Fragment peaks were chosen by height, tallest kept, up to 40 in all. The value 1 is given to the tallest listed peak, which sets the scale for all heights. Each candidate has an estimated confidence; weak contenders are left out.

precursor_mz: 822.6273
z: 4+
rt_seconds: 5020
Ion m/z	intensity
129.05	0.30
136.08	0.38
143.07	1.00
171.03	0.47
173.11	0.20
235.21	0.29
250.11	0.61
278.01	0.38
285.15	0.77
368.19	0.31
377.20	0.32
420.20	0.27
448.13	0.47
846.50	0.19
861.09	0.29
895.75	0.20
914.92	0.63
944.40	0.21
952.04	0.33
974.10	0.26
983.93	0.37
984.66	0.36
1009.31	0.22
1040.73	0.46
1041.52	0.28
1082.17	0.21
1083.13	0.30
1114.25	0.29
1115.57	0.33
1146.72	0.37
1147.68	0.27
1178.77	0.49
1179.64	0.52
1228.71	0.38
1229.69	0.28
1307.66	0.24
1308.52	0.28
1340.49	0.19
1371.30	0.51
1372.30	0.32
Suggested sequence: AVNYVGAGTVEFIMDSKHNFYFMEM(+15.99)NTR [50%]; or AVNYVGAGTVEFIMDSKHNFYFM(+15.99)EMNTR [40%]
The fragments leave the site open.
What each peak is under the best match: [(136.08, "Y immonium"), (143.07, "a2"), (171.03, "b2"), (285.15, "b3"), (420.20, "a4"), (448.13, "b4"), (861.09, "y13++"), (895.75, "y22+++"), (944.40, "y7"), (983.93, "y15++"), (1040.73, "y16++"), (1082.17, "b20-H2O++"), (1114.25, "y17++"), (1178.77, "y18++"), (1371.30, "y23++")]

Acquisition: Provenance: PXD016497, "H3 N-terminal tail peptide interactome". This one is from Xenopus laevis. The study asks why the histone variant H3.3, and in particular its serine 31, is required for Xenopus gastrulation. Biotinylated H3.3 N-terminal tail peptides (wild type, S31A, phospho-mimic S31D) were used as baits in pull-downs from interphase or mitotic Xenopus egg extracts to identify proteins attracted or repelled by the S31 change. Sample details: material: egg extract; extract: biotinylated H3.3 N-terminal tail peptide pull-down, streptavidin beads. Proteolysis was carried out with trypsin. For these measurements the instrument was Orbitrap Fusion and fragmentation was done by HCD. Fragments were measured at unit resolution, so match them within 0.5 m/z.